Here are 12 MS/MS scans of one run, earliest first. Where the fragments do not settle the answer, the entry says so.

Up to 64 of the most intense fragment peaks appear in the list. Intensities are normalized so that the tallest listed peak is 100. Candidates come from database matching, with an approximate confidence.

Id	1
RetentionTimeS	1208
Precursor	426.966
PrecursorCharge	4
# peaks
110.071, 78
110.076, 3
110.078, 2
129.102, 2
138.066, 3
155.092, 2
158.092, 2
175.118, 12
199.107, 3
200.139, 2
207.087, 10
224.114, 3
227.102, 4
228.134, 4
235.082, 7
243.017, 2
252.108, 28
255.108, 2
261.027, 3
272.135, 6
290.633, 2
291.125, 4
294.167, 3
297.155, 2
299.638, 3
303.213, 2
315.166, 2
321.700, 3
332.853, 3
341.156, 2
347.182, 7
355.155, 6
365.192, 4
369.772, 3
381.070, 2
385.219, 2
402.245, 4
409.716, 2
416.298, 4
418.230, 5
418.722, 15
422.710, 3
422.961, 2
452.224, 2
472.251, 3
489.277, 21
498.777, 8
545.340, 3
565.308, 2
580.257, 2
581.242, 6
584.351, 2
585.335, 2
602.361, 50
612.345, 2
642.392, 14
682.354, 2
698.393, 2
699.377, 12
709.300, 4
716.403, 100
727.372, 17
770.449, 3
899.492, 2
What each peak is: {"y1 +R": 175.12, "y2 +K": 303.21, "y3 +L": 416.30, "y4 +E": 545.34, "y5 +P": 642.39, "y5++": 321.70, "y6 +Q": 770.45, "y7 +E": 899.49, "y8++ +P": 498.78, "y8+++": 332.85, "b2 +RH": 294.17, "b5 +N[+0.9840]GD": 581.24, "b5++": 291.13, "b6 +Q": 709.30, "b6++": 355.16, "y1-NH3": 158.09, "y3-NH3++": 200.14, "precursor-NH3++++": 422.71, "immonium H": 110.07, "precursor-NH3++++ isotope": 422.96}
Assignment: RHN[+0.9840]GDQPEQPELKR
Match confidence: 95%
Species: Homo sapiens

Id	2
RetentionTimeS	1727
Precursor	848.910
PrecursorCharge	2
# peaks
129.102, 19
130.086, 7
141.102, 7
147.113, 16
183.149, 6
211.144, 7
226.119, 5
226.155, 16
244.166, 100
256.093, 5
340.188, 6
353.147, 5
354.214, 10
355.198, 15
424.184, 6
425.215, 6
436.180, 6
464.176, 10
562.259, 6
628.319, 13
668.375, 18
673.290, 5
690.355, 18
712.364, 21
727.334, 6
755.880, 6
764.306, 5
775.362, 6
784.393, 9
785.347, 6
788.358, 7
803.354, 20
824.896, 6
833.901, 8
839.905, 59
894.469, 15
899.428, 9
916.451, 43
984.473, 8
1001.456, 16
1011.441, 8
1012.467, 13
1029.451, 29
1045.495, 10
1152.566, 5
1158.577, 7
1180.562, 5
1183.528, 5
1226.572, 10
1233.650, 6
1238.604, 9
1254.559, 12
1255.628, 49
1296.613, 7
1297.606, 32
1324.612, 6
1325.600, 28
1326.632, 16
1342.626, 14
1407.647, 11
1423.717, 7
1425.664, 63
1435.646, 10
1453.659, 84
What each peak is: {"y1 +K": 147.11, "y2 +P": 244.17, "y7": 668.38, "y9 +PE": 894.47, "y10 +E[+21.9819]": 1045.50, "y11 +L": 1158.58, "y12 +P": 1255.63, "y12++": 628.32, "y14 +PA": 1423.72, "y14++": 712.36, "y15++ +S": 755.88, "y16++ +G": 784.39, "b8": 803.35, "b10 +PE": 1029.45, "b12 +PG": 1183.53, "b13 +A": 1254.56, "b14 +A": 1325.60, "b15 +Q": 1453.66, "y1-H2O": 129.10, "y1-NH3": 130.09, "y2-H2O": 226.16, "y3-H2O": 354.21, "y3-NH3": 355.20, "y12-NH3": 1238.60, "b3-H2O": 256.09, "b4-H2O": 353.15, "b5-H2O": 424.18, "b8-H2O": 785.35, "b10-H2O": 1011.44, "b15-H2O": 1435.65, "a8": 775.36, "a10": 1001.46, "a13": 1226.57, "a14": 1297.61, "a15": 1425.66, "precursor-H2O++": 839.91, "int(PL-CO)": 183.15, "int(PL)": 211.14, "int(QP)": 226.12, "int(PGAAQ)": 425.22}
Assignment: EGSPAPLEPEPGAAQPK and a sodium ion in place of a proton (+21.982 Da), position not fixed by the fragments
Match confidence: 90%
Species: Homo sapiens

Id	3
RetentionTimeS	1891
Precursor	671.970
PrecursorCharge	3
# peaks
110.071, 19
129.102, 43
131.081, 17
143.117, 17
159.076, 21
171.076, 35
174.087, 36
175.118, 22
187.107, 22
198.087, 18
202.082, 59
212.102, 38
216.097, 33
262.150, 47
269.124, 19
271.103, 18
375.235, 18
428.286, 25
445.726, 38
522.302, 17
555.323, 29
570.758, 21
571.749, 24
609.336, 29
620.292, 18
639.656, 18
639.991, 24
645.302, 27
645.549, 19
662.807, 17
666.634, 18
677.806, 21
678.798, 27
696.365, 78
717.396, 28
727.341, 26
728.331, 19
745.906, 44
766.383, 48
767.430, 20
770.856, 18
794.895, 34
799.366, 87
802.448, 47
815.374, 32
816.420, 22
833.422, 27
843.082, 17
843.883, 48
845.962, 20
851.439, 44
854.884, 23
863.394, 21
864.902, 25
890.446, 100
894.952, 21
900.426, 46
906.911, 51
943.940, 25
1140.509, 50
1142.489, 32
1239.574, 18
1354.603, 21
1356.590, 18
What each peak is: {"y1 +R": 175.12, "y2 +S": 262.15, "y3 +I": 375.24, "y4 +F": 522.30, "y5 +S": 609.34, "y6 +S": 696.37, "y7 +H": 833.42, "y8 +G": 890.45, "y8++": 445.73, "y10 +SM[+31.9898]": 1140.51, "y10++": 570.76, "y11 +V": 1239.57, "y11++": 620.29, "y12 +D": 1354.60, "y12++": 677.81, "y13++ +V": 727.34, "y14++ +S": 770.86, "y15++ +G": 799.37, "y16++ +Q": 863.39, "y17++ +S": 906.91, "b2 +NS": 202.08, "y16-NH3++": 854.88, "b3-H2O": 271.10, "a2": 174.09, "int(SV)": 187.11, "int(SQ-H2O)": 198.09, "int(SQ)": 216.10, "immonium H": 110.07}
Assignment: NSSQGSVDVSM[+31.9898]GHSSFISR
Match confidence: 85%
Species: Homo sapiens

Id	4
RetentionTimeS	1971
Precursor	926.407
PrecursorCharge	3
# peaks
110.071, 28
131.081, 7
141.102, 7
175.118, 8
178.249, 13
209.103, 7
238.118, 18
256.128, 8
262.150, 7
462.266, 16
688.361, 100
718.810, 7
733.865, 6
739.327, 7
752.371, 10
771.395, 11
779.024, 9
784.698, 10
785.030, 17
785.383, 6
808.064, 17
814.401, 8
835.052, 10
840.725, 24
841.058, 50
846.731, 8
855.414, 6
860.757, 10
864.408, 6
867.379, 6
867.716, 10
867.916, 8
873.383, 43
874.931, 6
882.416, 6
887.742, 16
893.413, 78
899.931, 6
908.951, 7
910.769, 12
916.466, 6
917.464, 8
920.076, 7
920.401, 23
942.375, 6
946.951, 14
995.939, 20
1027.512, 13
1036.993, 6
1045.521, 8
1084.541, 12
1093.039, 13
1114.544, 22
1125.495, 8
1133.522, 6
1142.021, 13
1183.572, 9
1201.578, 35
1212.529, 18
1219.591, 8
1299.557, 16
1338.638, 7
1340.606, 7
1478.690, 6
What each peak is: {"y1 +R": 175.12, "y2 +S": 262.15, "y4 +SL": 462.27, "y6 +PE": 688.36, "y10": 1125.50, "y11 +S": 1212.53, "y12 +S": 1299.56, "y13++ +H": 718.81, "y22++": 1142.02, "y25+++ +PAS[+79.9663]": 873.38, "b3 +SAP": 256.13, "b14": 1340.61, "b15++ +H": 739.33, "y7-H3PO4": 771.40, "y10-H3PO4": 1027.51, "y11-H3PO4": 1114.54, "y12-H3PO4": 1201.58, "y13-H3PO4": 1338.64, "y22-H3PO4++": 1093.04, "y22-NH3++": 1133.52, "b3-H2O": 238.12, "b12-H3PO4": 1084.54, "b16-H3PO4++": 733.87, "b21-H3PO4++": 995.94, "a2": 131.08, "precursor-H3PO4+++": 893.41, "precursor-H2O+++": 920.08, "precursor-NH3+++": 920.40, "int(HA)": 209.10, "immonium H": 110.07}
Assignment: SAPAS[+79.9663]PNHAGVLSAHSSGAQT[+79.9663]PESLSR selected as M+1
Match confidence: 80%
Close rivals: S[+79.9663]APASPNHAGVLSAHSSGAQT[+79.9663]PESLSR selected as M+1 (prob. 5%)
Species: Homo sapiens

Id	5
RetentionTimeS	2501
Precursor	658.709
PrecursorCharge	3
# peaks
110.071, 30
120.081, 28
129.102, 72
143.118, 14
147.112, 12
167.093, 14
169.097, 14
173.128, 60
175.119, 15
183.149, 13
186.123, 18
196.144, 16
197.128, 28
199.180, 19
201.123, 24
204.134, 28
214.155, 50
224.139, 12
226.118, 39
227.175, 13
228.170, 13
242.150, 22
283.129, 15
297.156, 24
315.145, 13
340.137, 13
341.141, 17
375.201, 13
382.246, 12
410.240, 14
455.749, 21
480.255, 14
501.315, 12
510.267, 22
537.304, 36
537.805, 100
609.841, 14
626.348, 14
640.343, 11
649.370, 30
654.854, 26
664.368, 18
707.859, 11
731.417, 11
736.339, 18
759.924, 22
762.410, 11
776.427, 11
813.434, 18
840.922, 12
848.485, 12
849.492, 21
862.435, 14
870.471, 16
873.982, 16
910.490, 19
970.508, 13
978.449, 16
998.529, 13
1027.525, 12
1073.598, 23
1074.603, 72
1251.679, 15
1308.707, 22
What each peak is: {"y1 +R": 175.12, "y8": 776.43, "y9 +H[+57.0215]": 970.51, "y10 +G": 1027.53, "y13 +PAI": 1308.71, "y13++": 654.85, "y15++ +PI": 759.92, "y17++ +VE": 873.98, "b2 +VK": 228.17, "b7++": 382.25, "b17-NH3++": 848.49, "immonium H": 110.07}
Assignment: VKVEPIPAIGH[+57.0215]ATLGTASR
Match confidence: 35%

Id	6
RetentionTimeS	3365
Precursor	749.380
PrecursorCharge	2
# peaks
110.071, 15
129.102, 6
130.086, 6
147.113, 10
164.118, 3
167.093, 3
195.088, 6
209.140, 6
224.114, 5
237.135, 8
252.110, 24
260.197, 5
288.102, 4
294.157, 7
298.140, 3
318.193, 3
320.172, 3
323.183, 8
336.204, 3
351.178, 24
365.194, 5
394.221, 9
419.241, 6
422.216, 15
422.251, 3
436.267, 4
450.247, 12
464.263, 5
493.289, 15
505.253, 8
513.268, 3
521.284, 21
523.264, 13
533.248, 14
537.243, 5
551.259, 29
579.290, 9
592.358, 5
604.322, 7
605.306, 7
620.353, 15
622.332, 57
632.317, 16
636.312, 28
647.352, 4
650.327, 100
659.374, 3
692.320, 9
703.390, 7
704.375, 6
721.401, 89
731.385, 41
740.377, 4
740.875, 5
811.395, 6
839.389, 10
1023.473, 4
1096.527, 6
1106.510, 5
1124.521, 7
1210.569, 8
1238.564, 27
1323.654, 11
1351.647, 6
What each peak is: {"y1 +K": 147.11, "y2 +I": 260.20, "y6": 659.37, "b2 +[+27.9949]-VC[+57.0215]": 288.10, "b5 +TFR": 692.32, "b6 +F": 839.39, "b8 +PS": 1023.47, "b9 +T": 1124.52, "b10 +N": 1238.56, "b11 +I": 1351.65, "y1-H2O": 129.10, "y1-NH3": 130.09, "b9-H2O": 1106.51, "a6": 811.40, "a9": 1096.53, "a10": 1210.57, "a11": 1323.65, "precursor-H2O++": 740.38, "precursor-H2O++ isotope": 740.88}
Assignment: [+27.9949]-VC[+57.0215]TFRFPSTNIK
Match confidence: 40%

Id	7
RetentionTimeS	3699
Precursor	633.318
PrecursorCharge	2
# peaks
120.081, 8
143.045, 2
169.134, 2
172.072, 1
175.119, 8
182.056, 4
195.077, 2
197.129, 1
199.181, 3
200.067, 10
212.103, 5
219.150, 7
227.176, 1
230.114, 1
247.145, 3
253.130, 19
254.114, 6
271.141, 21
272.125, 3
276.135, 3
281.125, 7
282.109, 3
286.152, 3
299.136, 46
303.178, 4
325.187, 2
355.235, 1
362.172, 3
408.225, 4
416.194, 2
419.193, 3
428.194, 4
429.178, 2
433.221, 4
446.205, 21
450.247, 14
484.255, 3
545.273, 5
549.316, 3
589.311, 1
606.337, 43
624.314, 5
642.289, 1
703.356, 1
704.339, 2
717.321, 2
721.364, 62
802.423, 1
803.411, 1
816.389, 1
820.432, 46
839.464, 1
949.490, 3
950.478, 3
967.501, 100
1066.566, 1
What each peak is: {"y1 +R": 175.12, "y2 +Q": 303.18, "y3 +F": 450.25, "y4 +V": 549.32, "y5 +G": 606.34, "y6 +D": 721.36, "y7 +V": 820.43, "y8 +F": 967.50, "y8++": 484.26, "y9 +V": 1066.57, "b1 +[+27.9949]-N": 143.05, "b2 +G": 200.07, "b3 +V": 299.14, "b4 +F": 446.21, "b5 +V": 545.27, "b7 +DG": 717.32, "b8 +V": 816.39, "y2-NH3": 286.15, "y3-NH3": 433.22, "y5-NH3": 589.31, "y6-H2O": 703.36, "y6-NH3": 704.34, "y7-H2O": 802.42, "y7-NH3": 803.41, "y8-H2O": 949.49, "y8-NH3": 950.48, "b2-H2O": 182.06, "b3-H2O": 281.13, "b3-NH3": 282.11, "b4-H2O": 428.19, "b4-NH3": 429.18, "b6-H2O": 642.29, "a2": 172.07, "a3": 271.14, "precursor-H2O++": 624.31, "int(VF-CO)": 219.15, "int(VF)": 247.15, "int(VDG)": 272.13, "int(FQ)": 276.14, "int(FVD)": 362.17, "int(FVDG)": 419.19, "immonium F": 120.08}
Assignment: [+27.9949]-NGVFVDGVFQR
Match confidence: 85%
Species: Homo sapiens

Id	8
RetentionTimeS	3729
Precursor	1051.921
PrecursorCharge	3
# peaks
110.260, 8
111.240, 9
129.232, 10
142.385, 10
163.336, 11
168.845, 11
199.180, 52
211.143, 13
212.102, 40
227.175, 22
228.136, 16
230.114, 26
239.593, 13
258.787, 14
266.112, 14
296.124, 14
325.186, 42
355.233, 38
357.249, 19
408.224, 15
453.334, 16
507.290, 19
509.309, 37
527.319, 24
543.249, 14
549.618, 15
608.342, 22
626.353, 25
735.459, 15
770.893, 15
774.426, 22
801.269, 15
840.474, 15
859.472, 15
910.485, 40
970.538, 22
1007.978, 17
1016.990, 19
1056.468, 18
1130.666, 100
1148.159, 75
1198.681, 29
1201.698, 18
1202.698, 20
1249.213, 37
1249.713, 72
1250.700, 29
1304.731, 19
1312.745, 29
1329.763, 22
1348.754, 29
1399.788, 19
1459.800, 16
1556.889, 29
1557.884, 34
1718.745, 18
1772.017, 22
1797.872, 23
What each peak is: {"y3 +PIK": 357.25, "y6 +HQL": 735.46, "y10": 1130.67, "y11 +A": 1201.70, "y12 +Q": 1329.76, "y14 +VQ": 1556.89, "y21++": 1148.16, "y22++ +T": 1198.68, "y23++ +T": 1249.21, "y26++ +TAQ[+0.9840]": 1399.79, "b2 +II": 227.18, "b3 +Q": 355.23, "b5 +TA": 527.32, "y12-NH3": 1312.75, "y24-H2O++": 1304.73, "b5-H2O": 509.31, "a2": 199.18, "int(PL)": 211.14, "int(QT-H2O)": 212.10, "int(VQ)": 228.14, "int(QT)": 230.11, "int(PVQ)": 325.19, "int(PVQTVT)": 626.35, "y11 isotope": 1202.70, "y23++ isotope": 1249.71, "y14 isotope": 1557.88}
Assignment: IIQTAQ[+0.9840]TTPVQTVTIVQQAPLGQHQLPIK selected as M+1
Match confidence: 80%

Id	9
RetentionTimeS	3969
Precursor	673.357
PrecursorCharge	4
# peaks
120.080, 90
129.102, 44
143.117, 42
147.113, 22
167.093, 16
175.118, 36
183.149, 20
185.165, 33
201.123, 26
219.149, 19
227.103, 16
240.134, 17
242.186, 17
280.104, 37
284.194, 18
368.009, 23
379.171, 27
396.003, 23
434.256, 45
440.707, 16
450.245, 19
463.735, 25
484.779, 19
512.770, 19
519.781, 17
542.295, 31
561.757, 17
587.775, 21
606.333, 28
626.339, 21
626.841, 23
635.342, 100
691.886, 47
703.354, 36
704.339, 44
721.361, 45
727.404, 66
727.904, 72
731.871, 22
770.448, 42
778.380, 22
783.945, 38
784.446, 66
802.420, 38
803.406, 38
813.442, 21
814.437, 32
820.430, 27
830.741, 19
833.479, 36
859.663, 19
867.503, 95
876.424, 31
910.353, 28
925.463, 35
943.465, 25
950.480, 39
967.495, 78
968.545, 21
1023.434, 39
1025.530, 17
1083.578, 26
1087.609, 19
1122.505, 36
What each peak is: {"y1 +K": 147.11, "y7": 770.45, "y8 +P": 867.50, "y8++": 434.26, "y9 +T": 968.55, "y9++": 484.78, "y10 +D": 1083.58, "y10++": 542.30, "y12++ +SV": 635.34, "y13++ +L": 691.89, "y14++ +A": 727.40, "y15++ +I": 783.95, "y16++ +V": 833.48, "b2 +IK": 242.19, "b8": 910.35, "b9 +I": 1023.43, "b10 +V": 1122.51, "b10++": 561.76, "b15++": 803.41, "y1-H2O": 129.10, "y12-H2O++": 626.34, "b9-H3PO4": 925.46, "b10-H3PO4++": 512.77, "int(LS)": 201.12, "int(PAA)": 240.13, "int(VIA)": 284.19, "y12-H2O++ isotope": 626.84, "y14++ isotope": 727.90, "y15++ isotope": 784.45}
Assignment: IKT[+79.9663]EDGEGIVIALSVDTPPAAVREK selected as M+2
Match confidence: 99%
Species: Homo sapiens

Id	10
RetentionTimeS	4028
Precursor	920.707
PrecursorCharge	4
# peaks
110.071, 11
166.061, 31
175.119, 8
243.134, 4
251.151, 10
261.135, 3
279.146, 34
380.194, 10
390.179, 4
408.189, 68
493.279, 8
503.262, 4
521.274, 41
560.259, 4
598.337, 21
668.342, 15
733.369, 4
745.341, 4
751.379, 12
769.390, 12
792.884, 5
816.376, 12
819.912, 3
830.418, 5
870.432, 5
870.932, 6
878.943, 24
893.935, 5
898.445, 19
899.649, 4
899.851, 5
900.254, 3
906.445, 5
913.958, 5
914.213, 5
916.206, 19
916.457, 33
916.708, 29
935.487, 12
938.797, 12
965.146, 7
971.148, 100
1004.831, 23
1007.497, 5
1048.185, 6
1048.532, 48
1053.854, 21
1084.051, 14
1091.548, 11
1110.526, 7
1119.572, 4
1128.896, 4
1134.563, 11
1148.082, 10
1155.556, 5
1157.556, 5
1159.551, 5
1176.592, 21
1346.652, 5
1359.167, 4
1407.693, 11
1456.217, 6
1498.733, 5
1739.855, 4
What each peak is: {"y1 +R": 175.12, "y4 +FYL": 598.34, "y8": 898.45, "y10 +PD": 1110.53, "y15++": 830.42, "y16++ +P": 878.94, "y17++ +L": 935.49, "y19++ +PE": 1048.53, "y20++ +A": 1084.05, "y21++ +A": 1119.57, "y22++ +G": 1148.08, "y23++ +G": 1176.59, "y28++": 1359.17, "y28+++": 906.45, "y29++ +P": 1407.69, "y29+++": 938.80, "y30++ +P": 1456.22, "y30+++": 971.15, "y31+++ +T": 1004.83, "y32+++ +F": 1053.85, "y33+++ +I": 1091.55, "b1 +[+27.9949]-H": 166.06, "b2 +L": 279.15, "b3 +E": 408.19, "b4 +I": 521.27, "b5 +F": 668.34, "b6 +T": 769.39, "b11": 1134.56, "b17++": 792.88, "y12-NH3": 1346.65, "y16-NH3": 1739.86, "y16-NH3++": 870.43, "b3-H2O": 390.18, "b4-H2O": 503.26, "b6-H2O": 751.38, "a2": 251.15, "a3": 380.19, "a4": 493.28, "precursor-H2O++++": 916.21, "precursor-NH3++++": 916.46, "int(LE)": 243.13, "immonium H": 110.07, "y16-NH3++ isotope": 870.93, "precursor-NH3++++ isotope": 916.71}
Assignment: [+27.9949]-HLEIFTPPGGGGHGGAAPELPPAQPRPDAGGDFYLR
Match confidence: 90%
Species: Homo sapiens

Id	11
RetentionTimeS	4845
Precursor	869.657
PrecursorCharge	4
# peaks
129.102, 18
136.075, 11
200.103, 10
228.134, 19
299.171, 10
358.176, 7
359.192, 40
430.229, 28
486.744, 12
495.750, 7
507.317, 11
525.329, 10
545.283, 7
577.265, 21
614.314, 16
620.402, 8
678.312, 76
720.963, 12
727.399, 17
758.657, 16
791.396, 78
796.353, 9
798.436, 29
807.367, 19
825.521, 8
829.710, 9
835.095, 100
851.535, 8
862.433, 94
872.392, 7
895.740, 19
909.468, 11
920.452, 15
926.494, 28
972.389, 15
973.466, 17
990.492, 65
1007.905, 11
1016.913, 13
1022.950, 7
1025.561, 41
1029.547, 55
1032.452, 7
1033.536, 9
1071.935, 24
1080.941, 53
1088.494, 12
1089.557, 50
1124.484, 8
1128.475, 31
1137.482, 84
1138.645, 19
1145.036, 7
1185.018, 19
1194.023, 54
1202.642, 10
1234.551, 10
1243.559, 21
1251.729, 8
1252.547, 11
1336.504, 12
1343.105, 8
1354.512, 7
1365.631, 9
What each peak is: {"y3 +PDK": 359.19, "y4 +A": 430.23, "y5 +M[+15.9949]": 577.27, "y6 +T": 678.31, "y7 +I": 791.40, "y8 +A": 862.43, "y9 +Q": 990.49, "y9++": 495.75, "y10 +V": 1089.56, "y10++": 545.28, "y11 +I": 1202.64, "b13": 1354.51, "b19++": 1016.91, "b20++ +Q": 1080.94, "b20+++": 720.96, "b21++ +L": 1137.48, "b21+++": 758.66, "b22++ +I": 1194.02, "b22+++": 796.35, "b23++ +V": 1243.56, "b25++ +QA": 1343.11, "b25+++": 895.74, "y1-H2O": 129.10, "y6-CH4SO": 614.31, "y7-CH4SO": 727.40, "y8-CH4SO": 798.44, "y9-CH4SO": 926.49, "y9-NH3": 973.47, "y9-H2O++": 486.74, "y10-CH4SO": 1025.56, "y11-CH4SO": 1138.65, "y12-CH4SO": 1251.73, "b13-H2O": 1336.50, "b18-H2O++": 972.39, "b19-H2O++": 1007.91, "b20-H2O++": 1071.94, "b21-H3PO4++": 1088.49, "b21-H2O++": 1128.48, "b22-H3PO4++": 1145.04, "b22-H2O++": 1185.02, "b23-H2O++": 1234.55, "int(AQ)": 200.10, "int(VQ)": 228.13, "int(VQA)": 299.17, "int(PPY)": 358.18, "immonium Y": 136.08}
Assignment: EASGGDS[+79.9663]PKDDSKPPYSYAQLIVQAITM[+15.9949]APDK
Match confidence: 55%
Close rivals: EAS[+79.9663]GGDSPKDDSKPPYSYAQLIVQAITM[+15.9949]APDK (prob. 25%); EASGGDSPKDDS[+79.9663]KPPYSYAQLIVQAITM[+15.9949]APDK (prob. 5%)
Species: Homo sapiens

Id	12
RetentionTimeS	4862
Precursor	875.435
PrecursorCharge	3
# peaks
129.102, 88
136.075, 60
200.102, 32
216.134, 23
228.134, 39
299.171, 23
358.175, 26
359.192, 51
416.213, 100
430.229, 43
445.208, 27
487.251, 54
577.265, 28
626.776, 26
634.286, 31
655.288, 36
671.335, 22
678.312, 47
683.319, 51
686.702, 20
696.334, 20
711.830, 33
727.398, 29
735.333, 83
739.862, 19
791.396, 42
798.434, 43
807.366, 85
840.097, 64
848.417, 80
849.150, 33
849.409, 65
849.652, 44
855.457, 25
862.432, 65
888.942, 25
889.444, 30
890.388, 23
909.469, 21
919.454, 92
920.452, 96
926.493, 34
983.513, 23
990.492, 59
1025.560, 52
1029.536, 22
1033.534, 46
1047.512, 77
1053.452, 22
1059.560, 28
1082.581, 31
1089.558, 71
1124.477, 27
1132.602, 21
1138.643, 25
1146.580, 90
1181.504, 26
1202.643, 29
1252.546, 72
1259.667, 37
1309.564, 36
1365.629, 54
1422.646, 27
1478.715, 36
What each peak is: {"y3 +PD[+57.0215]K": 416.21, "y4 +A": 487.25, "y5 +M[+15.9949]": 634.29, "y6 +T": 735.33, "y7 +I": 848.42, "y8 +A": 919.45, "y9 +Q": 1047.51, "y10 +V": 1146.58, "y11 +I": 1259.67, "b8": 890.39, "b9 +Y": 1053.45, "b11 +AQ": 1252.55, "b11++": 626.78, "b12 +L": 1365.63, "b12++": 683.32, "b13 +I": 1478.72, "b13++": 739.86, "b16++ +VQA": 888.94, "y1-H2O": 129.10, "y6-CH4SO": 671.34, "y8-CH4SO": 855.46, "y9-CH4SO": 983.51, "y10-CH4SO": 1082.58, "int(VQA)": 299.17, "int(PPY)": 358.18, "int(PPYS)": 445.21, "immonium Y": 136.08, "b16++ isotope": 889.44, "y8 isotope": 920.45}
Assignment: DDSKPPYSYAQLIVQAITM[+15.9949]APD[+57.0215]K
Match confidence: 70%

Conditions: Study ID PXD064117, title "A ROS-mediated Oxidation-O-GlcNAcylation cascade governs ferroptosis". Source organism: Homo sapiens. Sample conditions: material: immunoprecipitated FOXK2 protein; extract: FOXK2 immunoprecipitation, S-Trap digest. Digestion of the proteins employed trypsin. Note that the data were acquired on Orbitrap Fusion Lumos with HCD fragmentation.